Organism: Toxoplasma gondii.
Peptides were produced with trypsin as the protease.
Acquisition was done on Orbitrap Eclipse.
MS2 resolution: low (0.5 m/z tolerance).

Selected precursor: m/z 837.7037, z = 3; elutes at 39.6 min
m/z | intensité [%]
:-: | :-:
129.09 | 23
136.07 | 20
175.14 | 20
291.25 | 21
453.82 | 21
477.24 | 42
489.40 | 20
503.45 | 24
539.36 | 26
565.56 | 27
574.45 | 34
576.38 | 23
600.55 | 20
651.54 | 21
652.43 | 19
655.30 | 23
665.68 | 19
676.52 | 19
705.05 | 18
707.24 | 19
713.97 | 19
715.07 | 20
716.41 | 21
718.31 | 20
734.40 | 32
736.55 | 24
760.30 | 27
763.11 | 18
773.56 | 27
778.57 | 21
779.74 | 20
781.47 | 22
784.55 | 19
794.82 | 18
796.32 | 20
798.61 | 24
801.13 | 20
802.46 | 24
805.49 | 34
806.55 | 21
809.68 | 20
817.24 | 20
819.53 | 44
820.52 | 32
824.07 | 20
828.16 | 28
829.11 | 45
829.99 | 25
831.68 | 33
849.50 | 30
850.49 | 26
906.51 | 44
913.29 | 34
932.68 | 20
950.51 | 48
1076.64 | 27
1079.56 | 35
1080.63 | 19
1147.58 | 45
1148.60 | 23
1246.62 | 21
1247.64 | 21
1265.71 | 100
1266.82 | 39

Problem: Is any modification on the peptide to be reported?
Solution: Negative.

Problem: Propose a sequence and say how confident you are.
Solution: NKDSSDSGDVAAVGEETDSAVADGSK
Assignment confidence: firm

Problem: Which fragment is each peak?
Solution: y(13) 1265.71; y(10) 950.51; b(12) 1147.58; b(9) 906.51; y(5) 477.24; y(13) isotope 1266.82; y(11) 1079.56; b(12)^2+ 574.45; b(7) or y(8) 734.40; y(9) 849.50; b(11) 1076.64; b(10)^2+ 503.45; y(6) 576.38; b(12) isotope 1148.60; b(16)^2+ 781.47; b(9)^2+ 453.82; y(13)-H2O 1247.64; b(7)-H2O or y(8)-H2O 716.41; y(3) 291.25; b(13) 1246.62; y(15)^2+ 718.31; y(11) isotope 1080.63